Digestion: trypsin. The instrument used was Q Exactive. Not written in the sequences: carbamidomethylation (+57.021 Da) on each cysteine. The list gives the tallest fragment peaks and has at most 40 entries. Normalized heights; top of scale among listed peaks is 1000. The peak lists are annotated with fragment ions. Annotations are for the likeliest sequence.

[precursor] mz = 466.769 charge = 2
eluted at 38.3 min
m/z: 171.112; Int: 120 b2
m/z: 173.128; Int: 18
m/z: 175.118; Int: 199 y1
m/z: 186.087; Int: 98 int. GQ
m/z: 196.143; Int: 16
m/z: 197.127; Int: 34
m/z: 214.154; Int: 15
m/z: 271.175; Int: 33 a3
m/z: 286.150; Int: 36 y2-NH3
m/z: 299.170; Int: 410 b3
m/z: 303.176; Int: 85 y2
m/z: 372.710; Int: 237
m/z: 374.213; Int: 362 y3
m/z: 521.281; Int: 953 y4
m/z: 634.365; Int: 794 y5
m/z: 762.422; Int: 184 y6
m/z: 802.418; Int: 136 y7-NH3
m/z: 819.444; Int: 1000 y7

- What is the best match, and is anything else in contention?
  {"IGQLFAQR": 0.99}

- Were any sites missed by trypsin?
  None present.

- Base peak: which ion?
  The m/z 819.444 peak is y7, meaning the last 7 residues (GQLFAQR), charge 1+.

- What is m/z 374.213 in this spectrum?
  The identity of the m/z 374.213 peak is y3: the last 3 residues (AQR), charge 1+.